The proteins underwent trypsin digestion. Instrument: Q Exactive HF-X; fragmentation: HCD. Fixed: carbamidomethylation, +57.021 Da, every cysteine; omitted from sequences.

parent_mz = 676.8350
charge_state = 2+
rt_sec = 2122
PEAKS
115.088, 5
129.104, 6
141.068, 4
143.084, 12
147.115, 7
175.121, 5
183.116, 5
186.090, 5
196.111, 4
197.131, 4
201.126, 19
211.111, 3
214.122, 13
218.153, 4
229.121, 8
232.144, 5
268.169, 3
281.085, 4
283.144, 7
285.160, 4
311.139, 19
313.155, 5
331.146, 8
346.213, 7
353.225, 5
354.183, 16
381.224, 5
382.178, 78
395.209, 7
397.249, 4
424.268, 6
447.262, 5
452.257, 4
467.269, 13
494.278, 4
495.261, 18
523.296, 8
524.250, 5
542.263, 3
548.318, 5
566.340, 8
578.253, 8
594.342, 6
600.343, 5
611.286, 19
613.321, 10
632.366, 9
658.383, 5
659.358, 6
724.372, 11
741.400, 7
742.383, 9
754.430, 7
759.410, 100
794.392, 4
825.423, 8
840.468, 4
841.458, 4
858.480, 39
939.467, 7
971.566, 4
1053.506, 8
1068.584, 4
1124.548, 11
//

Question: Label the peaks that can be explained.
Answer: a2 = 201.126; y5 = 611.286; y6 = 724.372; y10 = 1124.548; b7 = 742.383; y7 = 825.423; b2 = 229.121; y9 = 1053.506; y8 = 939.467; y3 = 395.209; y4 = 524.250; y1 = 175.121; y2 = 232.144; b2-H2O = 211.111

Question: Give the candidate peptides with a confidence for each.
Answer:
* EVANNTLSEYGR, very strong, 99%

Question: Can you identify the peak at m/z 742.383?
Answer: m/z 742.383 represents b7, namely the first 7 residues (EVANNTL), charge 1+.

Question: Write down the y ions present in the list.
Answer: y1, y2, y3, y4, y5, y6, y7, y8, y9 and y10.